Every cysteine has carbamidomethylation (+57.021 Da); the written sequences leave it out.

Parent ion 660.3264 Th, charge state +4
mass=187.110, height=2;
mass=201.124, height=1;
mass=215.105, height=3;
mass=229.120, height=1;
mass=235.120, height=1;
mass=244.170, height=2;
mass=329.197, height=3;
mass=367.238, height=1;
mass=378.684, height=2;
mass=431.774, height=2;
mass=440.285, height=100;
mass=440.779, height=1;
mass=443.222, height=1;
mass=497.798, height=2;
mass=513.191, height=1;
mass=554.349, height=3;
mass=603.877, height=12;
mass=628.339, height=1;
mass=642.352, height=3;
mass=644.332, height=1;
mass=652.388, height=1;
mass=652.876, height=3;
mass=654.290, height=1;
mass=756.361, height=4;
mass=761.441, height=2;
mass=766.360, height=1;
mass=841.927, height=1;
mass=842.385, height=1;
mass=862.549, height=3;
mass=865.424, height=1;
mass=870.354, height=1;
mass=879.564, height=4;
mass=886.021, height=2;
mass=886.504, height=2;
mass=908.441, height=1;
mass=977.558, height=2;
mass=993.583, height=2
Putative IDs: {"CLPCHREPLATSQAQASSVEPGSR": 0.60}
Neutral mass: 2637.276 Da
Fragment assignments: 644.332 y6, 513.191 b4-18

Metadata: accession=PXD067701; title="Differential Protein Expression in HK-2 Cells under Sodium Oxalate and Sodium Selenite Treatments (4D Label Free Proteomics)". Taxon: Homo sapiens. Urea lysis, FASP trypsin digestion; nanoLC (EASY nLC 1200, 30 cm C18, 150 min gradient) on Q Exactive HF-X, data-dependent acquisition, HCD top 60. Sample details: strain: HK-2; material: cells; treatment: sodium oxalate. Digestion of the proteins employed trypsin. The peptide ions were fragmented by HCD.